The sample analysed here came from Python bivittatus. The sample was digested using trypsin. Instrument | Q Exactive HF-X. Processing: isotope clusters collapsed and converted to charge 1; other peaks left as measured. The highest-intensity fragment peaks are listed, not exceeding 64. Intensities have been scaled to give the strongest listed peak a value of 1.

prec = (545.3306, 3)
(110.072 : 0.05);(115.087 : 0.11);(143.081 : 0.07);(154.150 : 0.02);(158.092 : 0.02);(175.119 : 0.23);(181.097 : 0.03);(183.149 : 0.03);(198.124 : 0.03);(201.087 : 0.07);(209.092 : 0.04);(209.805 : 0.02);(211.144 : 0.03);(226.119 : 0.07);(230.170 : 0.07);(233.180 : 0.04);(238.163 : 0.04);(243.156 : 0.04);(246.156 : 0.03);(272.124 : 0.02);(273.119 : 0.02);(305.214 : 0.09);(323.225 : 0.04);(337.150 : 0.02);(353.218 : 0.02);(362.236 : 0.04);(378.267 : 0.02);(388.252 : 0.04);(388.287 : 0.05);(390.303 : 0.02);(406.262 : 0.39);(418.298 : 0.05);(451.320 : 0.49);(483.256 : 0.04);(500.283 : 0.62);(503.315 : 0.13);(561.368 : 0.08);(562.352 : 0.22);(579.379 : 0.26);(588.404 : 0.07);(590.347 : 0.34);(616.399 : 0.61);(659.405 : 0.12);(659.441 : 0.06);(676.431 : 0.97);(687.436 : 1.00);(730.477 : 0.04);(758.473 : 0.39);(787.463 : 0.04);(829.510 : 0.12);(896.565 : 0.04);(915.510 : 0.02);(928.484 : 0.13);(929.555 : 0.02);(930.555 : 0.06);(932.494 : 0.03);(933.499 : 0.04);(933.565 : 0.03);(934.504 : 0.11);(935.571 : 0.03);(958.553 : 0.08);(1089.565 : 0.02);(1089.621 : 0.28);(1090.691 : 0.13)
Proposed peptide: (tmtpro)-TPLAAAEPQK(tmtpro)
Match probability: 99%
Mods: a TMTpro tag on the N-terminus and a TMTpro tag on K10 | Formula: C61[13C]14H126N14[15N]4O21 | Monoisotopic mass: 1632.9696 Da | Cleavages seen: 9 of 9 | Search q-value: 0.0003 | Protein match: Microtubule-associated protein (MAP4, A0A9F5IVT9)
Fragment ions: [(687.436, "b4"), (676.431, "y3"), (616.399, "b3"), (451.320, "y1"), (406.262, "b1"), (758.473, "b5"), (579.379, "y2"), (562.352, "y2-NH3"), (503.315, "b2"), (659.405, "y3-NH3"), (829.510, "b6"), (115.087, "AA-CO internal"), (305.214, "tag ion"), (561.368, "y2-H2O"), (958.553, "b7"), (143.081, "AA internal"), (226.119, "PQ internal"), (201.087, "AE internal"), (588.404, "a3"), (659.441, "a4"), (930.555, "a7"), (787.463, "y4-H2O"), (730.477, "a5"), (198.124, "PQ-CO internal"), (183.149, "PL-CO internal"), (211.144, "PL internal"), (378.267, "a1"), (272.124, "AAE internal"), (353.218, "PLAA internal")]